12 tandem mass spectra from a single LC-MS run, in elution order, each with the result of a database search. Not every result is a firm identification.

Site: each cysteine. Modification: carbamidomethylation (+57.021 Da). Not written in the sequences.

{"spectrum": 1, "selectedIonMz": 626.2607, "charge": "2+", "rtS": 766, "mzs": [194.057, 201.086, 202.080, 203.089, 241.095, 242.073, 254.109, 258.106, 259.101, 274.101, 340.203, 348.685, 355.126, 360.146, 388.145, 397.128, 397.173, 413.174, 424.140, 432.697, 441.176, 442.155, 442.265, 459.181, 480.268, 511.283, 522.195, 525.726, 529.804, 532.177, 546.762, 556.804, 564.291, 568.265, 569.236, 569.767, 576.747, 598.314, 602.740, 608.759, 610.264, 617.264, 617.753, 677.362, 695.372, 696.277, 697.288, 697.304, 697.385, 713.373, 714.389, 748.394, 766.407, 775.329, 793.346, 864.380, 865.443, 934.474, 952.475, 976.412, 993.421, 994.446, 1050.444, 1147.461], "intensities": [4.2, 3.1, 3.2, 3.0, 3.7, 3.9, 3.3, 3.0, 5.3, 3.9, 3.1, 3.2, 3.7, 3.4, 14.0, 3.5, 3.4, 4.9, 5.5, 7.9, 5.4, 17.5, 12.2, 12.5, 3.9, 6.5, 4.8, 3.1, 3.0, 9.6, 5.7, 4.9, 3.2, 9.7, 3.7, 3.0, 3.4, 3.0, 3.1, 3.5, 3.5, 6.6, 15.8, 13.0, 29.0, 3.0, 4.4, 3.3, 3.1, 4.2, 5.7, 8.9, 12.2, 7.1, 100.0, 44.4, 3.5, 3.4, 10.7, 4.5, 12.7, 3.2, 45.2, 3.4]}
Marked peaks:
201.086  int EA
202.080  b2
241.095  b3-H2O
242.073  b3-NH3
258.106  int GEA
259.101  b3
274.101  int SGE
388.145  b4
397.173  y7^2+
432.697  y8^2+
441.176  b5-H2O
442.155  b5-NH3
442.265  y4
459.181  b5
511.283  y5-H3PO4
525.726  y10^2+
569.236  y11^2+
598.314  y6-H3PO4
617.264  precursor-H2O^2+
617.753  precursor-NH3^2+
695.372  y7-H3PO4
766.407  y8-H3PO4
775.329  y7-H2O
793.346  y7
864.380  y8
952.475  y10-H3PO4
993.421  y9
1050.444  y10
Shortlist:
- NSGEAPSS(ph)PTPK [probable]
PTMs: phosphorylation on S8; Observed mass: 1250.507 Da

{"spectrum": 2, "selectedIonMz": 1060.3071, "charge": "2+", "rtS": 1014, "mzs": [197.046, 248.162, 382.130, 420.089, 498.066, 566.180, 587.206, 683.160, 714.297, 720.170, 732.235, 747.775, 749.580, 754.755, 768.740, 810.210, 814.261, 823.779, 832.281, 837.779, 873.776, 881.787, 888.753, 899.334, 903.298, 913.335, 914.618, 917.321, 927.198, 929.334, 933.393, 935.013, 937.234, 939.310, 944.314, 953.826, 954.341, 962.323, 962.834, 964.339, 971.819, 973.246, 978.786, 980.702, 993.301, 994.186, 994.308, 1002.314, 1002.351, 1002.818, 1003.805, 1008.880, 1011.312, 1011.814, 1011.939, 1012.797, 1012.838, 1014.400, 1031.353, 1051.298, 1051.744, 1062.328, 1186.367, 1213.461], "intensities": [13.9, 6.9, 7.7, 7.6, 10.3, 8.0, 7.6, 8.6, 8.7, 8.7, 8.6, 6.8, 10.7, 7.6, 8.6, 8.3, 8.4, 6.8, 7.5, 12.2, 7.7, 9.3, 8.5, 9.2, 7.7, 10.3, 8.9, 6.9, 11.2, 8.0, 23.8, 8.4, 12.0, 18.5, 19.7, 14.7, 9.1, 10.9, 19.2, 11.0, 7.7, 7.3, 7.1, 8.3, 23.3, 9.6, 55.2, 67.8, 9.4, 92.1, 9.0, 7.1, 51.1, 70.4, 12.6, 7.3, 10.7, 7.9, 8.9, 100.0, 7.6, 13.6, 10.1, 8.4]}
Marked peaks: nothing assigned
Shortlist: no peptide assigned
Observed mass: 2118.600 Da

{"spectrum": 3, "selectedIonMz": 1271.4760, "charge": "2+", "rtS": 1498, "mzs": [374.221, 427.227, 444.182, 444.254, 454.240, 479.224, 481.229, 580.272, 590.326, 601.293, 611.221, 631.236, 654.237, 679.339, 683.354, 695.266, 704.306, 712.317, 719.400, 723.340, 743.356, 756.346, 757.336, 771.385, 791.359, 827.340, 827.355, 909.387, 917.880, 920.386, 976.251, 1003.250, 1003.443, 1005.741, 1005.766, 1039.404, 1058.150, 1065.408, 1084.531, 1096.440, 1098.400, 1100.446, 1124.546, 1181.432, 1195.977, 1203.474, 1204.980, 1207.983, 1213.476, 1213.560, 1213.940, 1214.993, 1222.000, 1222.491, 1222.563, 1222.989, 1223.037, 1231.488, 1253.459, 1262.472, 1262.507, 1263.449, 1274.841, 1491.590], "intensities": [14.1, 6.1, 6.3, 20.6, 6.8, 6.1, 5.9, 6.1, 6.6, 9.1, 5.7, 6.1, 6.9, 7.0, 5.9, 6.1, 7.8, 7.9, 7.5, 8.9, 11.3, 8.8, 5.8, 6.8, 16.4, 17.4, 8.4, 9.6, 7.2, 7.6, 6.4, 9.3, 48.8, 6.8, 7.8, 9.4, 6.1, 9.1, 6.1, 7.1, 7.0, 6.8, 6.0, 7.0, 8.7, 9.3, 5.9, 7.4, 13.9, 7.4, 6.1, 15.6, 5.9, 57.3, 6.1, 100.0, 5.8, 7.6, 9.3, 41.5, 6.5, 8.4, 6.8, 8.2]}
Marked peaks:
427.227  y4-NH3
444.254  y4
454.240  int ERPA
631.236  int PDSMEA
712.317  b6
791.359  y7
827.355  b7
1003.443  y9
1100.446  y10-H2O
1222.491  precursor-H3PO4^2+
1222.989  precursor-H3PO4^2+ M+1
1262.472  precursor-H2O^2+
1491.590  y13
Shortlist:
- EERPAEDGS(ph)DEEDPDSMEAPTR [probable]
PTMs: phosphorylation on S9; Observed mass: 2540.937 Da

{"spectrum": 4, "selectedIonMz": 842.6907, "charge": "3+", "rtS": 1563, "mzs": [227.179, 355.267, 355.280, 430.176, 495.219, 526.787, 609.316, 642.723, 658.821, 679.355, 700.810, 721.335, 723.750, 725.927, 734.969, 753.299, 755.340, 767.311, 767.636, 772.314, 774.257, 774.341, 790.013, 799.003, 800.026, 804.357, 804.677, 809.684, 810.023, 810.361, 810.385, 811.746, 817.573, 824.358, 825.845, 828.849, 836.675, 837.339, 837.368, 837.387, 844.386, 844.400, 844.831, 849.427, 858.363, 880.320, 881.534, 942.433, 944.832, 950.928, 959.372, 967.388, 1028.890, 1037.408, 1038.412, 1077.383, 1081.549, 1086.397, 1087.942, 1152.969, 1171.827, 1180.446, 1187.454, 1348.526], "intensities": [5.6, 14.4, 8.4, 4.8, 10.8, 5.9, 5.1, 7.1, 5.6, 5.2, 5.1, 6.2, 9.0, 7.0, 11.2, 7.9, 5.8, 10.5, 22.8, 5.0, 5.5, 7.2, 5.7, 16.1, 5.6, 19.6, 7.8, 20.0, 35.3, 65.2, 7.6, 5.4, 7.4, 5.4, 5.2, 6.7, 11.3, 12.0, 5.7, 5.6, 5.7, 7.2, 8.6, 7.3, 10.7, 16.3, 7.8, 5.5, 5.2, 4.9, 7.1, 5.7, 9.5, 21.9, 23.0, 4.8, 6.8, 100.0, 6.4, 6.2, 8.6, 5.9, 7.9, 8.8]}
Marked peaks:
227.179  b2
355.267  b3
721.335  b13-H3PO4^2+
723.750  y11^2+
810.023  precursor-H3PO4^3+
810.361  precursor-H3PO4^3+ M+1
825.845  b14-H2O^2+
836.675  precursor-H2O^3+
858.363  y7
880.320  y14^2+
944.832  y15^2+
1037.408  y18-H3PO4^2+
1077.383  y18-H2O^2+
1086.397  y18^2+
1348.526  y11-H3PO4
Shortlist:
- LLKPGEEPSEYT(ph)DEEDTKDHN [uncertain]
- LLKPGEEPSEYTDEEDT(ph)KDHN [outside chance]
- LLKPGEEPS(ph)EYTDEEDTKDHN [outside chance]
Same sequence; the site is what is uncertain.
Observed mass: 2525.050 Da

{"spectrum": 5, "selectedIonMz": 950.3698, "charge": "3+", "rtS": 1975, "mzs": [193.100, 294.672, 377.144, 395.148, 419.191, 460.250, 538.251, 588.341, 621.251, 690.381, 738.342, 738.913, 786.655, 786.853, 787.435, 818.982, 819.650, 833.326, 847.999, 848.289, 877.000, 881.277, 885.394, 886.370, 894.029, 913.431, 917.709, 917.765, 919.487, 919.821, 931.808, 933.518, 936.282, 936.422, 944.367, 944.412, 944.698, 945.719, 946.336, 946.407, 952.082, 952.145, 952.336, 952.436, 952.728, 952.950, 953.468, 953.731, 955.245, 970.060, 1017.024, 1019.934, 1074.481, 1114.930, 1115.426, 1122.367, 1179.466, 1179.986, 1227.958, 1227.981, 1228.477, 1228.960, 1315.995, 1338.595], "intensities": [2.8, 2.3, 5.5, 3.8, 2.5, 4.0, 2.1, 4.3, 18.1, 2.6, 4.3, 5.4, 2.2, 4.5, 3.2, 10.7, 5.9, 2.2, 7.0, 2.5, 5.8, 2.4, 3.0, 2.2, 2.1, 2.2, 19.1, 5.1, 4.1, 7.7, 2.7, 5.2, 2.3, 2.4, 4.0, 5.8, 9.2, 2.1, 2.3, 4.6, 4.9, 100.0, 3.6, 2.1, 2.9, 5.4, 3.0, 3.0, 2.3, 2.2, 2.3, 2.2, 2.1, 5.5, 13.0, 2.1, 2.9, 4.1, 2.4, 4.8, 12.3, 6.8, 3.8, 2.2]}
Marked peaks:
193.100  a2
294.672  y5^2+
377.144  b4-H2O
419.191  y7-NH3^2+
460.250  y4
588.341  y5
621.251  b6
833.326  b8
847.999  y22^3+
877.000  y23^3+
917.709  precursor-H3PO4^3+
944.367  precursor-H2O^3+
944.698  precursor-NH3^3+
946.407  b9
952.336  y16^2+
1074.481  b10
1114.930  y19^2+
1115.426  y19^2+ M+1
1179.466  y20^2+
1227.981  y21^2+
1228.477  y21^2+ M+1
Shortlist:
- GYSSPEPDIQDS(ph)SGS(ph)EAQS(ph)VKPSTR [outside chance]
- GYSSPEPDIQDS(ph)S(ph)GSEAQS(ph)VKPSTR [outside chance]
- GYSSPEPDIQDSS(ph)GS(ph)EAQS(ph)VKPSTR [outside chance]
- GYSSPEPDIQDS(ph)S(ph)GS(ph)EAQSVKPSTR [outside chance]
Same sequence; the site is what is uncertain.
Observed mass: 2848.088 Da

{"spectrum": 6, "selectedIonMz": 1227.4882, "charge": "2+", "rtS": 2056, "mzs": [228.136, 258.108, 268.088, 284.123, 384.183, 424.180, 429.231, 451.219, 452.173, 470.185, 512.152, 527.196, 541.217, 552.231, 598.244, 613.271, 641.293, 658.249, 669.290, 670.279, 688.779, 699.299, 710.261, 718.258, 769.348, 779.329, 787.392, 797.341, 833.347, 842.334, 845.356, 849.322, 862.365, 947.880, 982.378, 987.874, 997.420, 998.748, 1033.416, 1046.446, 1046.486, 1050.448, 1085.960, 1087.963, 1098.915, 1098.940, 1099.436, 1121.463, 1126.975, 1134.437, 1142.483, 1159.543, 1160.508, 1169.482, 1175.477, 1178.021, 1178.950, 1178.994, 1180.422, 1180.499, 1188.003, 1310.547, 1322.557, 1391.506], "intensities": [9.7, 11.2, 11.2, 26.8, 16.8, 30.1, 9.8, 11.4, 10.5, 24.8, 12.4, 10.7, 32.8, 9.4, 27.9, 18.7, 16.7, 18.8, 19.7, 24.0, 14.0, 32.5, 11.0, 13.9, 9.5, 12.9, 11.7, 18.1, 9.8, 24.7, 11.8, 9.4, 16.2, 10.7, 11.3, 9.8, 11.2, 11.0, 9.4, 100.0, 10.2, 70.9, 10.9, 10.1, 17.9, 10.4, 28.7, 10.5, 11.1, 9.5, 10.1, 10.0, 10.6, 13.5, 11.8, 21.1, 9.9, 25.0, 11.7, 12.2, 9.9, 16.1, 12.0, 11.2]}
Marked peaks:
258.108  b3
284.123  int DAP
452.173  b5-H2O
470.185  b5
541.217  b6
598.244  b7
613.271  int PSYHQ
669.290  b8
699.299  y6
769.348  a9
779.329  b9-H2O
797.341  b9
845.356  y7-NH3
862.365  y7
982.378  b11-NH3
1046.446  y9
1098.940  y20^2+
1134.437  y21^2+
1159.543  y10
1310.547  b14-H3PO4
1391.506  b14-NH3
Shortlist:
- ADAPDAGAQSDS(ph)ELPSYHQNDVS [uncertain]
- ADAPDAGAQS(ph)DSELPSYHQNDVS [uncertain]
Same sequence; the site is what is uncertain.
Observed mass: 2452.962 Da

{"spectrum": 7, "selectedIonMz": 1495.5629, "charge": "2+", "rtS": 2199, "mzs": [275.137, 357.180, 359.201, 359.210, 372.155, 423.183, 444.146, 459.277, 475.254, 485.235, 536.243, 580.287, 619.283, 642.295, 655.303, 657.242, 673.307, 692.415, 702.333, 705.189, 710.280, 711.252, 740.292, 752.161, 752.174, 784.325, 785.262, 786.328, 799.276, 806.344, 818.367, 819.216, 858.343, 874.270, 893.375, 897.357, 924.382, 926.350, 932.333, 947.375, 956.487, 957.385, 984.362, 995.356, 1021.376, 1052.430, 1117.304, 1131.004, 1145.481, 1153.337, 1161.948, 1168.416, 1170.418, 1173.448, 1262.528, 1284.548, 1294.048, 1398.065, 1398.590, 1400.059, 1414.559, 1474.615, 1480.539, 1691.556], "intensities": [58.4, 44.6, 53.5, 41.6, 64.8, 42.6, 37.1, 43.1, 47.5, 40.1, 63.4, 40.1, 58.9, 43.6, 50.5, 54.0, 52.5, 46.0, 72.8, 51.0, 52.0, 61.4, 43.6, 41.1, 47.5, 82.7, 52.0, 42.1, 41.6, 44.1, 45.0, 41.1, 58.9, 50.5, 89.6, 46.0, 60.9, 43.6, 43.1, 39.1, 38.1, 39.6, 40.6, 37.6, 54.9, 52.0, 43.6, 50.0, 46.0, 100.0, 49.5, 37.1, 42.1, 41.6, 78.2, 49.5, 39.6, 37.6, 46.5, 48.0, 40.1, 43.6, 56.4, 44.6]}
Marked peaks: nothing assigned
Shortlist: no reliable match
Observed mass: 2989.111 Da

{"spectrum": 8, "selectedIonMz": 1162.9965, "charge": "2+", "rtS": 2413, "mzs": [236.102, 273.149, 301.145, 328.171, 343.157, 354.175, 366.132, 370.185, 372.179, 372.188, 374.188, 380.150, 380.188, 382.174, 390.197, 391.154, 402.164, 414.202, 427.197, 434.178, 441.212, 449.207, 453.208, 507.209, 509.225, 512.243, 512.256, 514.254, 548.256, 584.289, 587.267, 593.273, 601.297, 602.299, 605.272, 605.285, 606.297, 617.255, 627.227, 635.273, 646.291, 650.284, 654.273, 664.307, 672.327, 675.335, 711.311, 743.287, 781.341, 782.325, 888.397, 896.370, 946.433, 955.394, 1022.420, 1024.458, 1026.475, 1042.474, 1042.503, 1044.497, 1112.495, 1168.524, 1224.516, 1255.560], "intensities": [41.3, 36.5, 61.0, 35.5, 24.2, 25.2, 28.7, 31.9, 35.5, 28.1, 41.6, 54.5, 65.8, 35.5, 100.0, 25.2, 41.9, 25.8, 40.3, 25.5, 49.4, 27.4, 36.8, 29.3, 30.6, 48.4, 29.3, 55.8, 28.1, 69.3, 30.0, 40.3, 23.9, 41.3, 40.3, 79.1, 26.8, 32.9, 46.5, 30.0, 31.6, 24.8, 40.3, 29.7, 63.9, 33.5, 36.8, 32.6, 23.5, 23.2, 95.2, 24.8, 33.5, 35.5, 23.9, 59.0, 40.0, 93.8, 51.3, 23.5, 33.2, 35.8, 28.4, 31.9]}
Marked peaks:
301.145  b4
354.175  b5-H2O
372.188  b5
390.197  y4
441.212  b6-H2O
512.243  b7-H2O
548.256  y6
587.267  y7-H2O
601.297  b8
605.285  y7
672.327  b9
888.397  y10
1024.458  y12-H2O
1042.474  y12
1168.524  y14-H3PO4
1255.560  y15-H3PO4
Shortlist:
- SAAAASAAAASAASGS(ph)PGPGEGSAGGEK [probable]
PTMs: phosphorylation on S16; Observed mass: 2323.978 Da

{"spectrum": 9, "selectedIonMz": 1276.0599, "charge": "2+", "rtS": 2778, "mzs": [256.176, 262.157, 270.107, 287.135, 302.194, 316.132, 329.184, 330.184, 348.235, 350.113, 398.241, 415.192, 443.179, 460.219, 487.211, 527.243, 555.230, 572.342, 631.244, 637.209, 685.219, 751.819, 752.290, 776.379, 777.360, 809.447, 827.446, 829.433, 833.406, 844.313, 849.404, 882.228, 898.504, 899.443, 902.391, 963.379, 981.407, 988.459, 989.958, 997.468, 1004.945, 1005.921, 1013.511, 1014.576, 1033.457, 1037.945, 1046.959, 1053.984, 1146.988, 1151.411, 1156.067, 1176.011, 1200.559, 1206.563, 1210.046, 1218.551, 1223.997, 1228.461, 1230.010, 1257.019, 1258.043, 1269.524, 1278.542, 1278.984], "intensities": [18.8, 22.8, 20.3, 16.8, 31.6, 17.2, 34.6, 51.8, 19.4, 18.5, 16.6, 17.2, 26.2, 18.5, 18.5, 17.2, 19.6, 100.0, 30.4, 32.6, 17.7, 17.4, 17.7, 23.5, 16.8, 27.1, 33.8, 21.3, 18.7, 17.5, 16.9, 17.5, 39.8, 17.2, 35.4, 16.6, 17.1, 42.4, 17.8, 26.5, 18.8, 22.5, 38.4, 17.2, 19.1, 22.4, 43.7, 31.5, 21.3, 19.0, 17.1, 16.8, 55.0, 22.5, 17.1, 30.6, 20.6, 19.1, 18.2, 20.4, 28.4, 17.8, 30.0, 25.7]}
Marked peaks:
329.184  b3
443.179  int PESE
460.219  b4
572.342  y6
776.379  y16-H3PO4^2+
829.433  y8
899.443  y9-NH3
902.391  b8
997.468  y20-H3PO4^2+
1013.511  y10
1037.945  y20-NH3^2+
1176.011  y22^2+
Shortlist:
- SLQMPESEGPSS(ph)LDPSQEGPTGLK [uncertain]
- SLQMPESEGPS(ph)SLDPSQEGPTGLK [outside chance]
Same sequence; the site is what is uncertain.
Observed mass: 2550.105 Da

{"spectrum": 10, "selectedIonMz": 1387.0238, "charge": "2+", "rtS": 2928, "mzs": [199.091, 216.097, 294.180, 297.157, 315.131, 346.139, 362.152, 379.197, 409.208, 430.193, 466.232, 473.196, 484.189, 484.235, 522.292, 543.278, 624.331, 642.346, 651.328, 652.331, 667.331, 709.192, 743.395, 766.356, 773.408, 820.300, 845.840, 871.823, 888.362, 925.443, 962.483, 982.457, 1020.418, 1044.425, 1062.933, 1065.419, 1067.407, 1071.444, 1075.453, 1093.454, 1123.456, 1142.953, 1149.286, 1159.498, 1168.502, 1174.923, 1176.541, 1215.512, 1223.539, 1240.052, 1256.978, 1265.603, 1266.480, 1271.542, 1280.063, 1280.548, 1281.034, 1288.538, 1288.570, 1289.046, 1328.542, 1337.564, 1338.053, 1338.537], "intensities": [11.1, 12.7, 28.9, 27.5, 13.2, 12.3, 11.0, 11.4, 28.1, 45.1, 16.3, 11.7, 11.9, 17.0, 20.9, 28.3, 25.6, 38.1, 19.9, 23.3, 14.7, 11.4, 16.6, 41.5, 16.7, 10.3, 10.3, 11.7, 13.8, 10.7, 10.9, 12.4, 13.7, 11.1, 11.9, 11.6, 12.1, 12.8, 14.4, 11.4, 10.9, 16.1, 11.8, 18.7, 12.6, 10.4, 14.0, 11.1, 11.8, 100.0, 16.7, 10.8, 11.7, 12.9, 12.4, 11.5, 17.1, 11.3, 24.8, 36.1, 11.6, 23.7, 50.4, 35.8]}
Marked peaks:
216.097  b2
294.180  y2
297.157  b3-H2O
409.208  y3
430.193  b4
522.292  y4
543.278  b5
624.331  b6-H2O
642.346  b6
651.328  y5
743.395  b7
766.356  y6
1067.407  b9-NH3
1123.456  y18-H3PO4^2+
1281.034  y21-H3PO4^2+
1338.053  precursor-H3PO4^2+
Shortlist:
- NTVDLVTT(ph)CHIHS(ph)S(ph)SDDEIDFK [uncertain]
- NTVDLVTTCHIHS(ph)S(ph)S(ph)DDEIDFK [outside chance]
- NTVDLVTT(ph)CHIHS(ph)SS(ph)DDEIDFK [outside chance]
- NTVDLVTT(ph)CHIHSS(ph)S(ph)DDEIDFK [outside chance]
Same sequence; the site is what is uncertain.
Observed mass: 2772.033 Da

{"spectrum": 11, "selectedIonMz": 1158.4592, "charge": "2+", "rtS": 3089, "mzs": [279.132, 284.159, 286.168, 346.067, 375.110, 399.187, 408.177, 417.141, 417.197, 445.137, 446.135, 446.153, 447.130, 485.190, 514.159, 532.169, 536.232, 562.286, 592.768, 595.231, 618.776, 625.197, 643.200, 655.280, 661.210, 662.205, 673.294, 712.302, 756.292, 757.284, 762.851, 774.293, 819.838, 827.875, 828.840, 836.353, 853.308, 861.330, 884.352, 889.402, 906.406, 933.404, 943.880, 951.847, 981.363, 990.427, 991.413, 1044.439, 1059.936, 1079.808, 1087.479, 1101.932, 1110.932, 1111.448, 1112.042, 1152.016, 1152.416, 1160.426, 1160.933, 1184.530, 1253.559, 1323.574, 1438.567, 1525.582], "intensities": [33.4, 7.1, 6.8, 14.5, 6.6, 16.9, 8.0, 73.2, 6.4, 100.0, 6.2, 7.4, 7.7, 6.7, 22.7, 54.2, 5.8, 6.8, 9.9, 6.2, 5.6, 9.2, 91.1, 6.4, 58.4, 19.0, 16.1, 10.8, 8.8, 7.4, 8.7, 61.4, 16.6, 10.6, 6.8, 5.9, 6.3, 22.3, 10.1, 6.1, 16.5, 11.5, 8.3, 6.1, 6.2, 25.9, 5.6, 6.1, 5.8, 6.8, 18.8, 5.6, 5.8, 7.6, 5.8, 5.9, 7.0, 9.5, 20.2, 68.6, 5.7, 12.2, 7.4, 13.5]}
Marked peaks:
279.132  y2
408.177  y3
417.197  int SELS
536.232  y4
592.768  y10^2+
655.280  y5-H2O
673.294  y5
819.838  y14^2+
836.353  y6
884.352  y15^2+
933.404  y7
990.427  y8
1087.479  y9
1184.530  y10
1253.559  y11-H3PO4
1438.567  y12
1525.582  y13
Shortlist:
- CSDVSELSSS(ph)PPGPYHQEPY [probable]
PTMs: phosphorylation on S10; Observed mass: 2314.904 Da

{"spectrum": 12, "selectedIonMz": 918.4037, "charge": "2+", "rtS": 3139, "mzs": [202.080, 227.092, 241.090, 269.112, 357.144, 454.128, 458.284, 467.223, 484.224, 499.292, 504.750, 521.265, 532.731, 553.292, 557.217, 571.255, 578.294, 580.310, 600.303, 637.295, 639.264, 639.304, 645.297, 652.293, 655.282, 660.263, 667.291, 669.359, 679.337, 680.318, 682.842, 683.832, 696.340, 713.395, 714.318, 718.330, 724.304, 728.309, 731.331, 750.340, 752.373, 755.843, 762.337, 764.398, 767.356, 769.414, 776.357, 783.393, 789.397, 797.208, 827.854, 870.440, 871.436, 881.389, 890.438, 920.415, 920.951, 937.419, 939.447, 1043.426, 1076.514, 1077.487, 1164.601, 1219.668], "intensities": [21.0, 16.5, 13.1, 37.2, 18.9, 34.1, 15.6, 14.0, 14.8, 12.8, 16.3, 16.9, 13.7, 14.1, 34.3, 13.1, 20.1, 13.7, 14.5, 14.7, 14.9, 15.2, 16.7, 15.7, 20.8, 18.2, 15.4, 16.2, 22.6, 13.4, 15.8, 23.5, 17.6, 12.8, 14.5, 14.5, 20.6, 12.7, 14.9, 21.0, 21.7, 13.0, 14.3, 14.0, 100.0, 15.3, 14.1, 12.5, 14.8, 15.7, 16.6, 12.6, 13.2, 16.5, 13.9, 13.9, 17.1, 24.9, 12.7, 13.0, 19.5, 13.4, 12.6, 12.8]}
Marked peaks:
269.112  y2
357.144  b4-NH3
557.217  y5
652.293  y6-H2O
750.340  y7-NH3
767.356  y7
783.393  b8-H2O
937.419  y9-H3PO4
Shortlist:
- STGQLNLSTS(ph)PINSSSY [outside chance]
- STGQLNLS(ph)TSPINSSSY [outside chance]
- S(ph)TGQLNLSTSPINSSSY [outside chance]
Same sequence; the site is what is uncertain.
Observed mass: 1834.793 Da

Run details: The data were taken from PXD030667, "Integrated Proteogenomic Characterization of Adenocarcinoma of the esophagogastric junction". Taxon: Homo sapiens. The peptides come from proteins digested with trypsin. Instrument used: autoflex.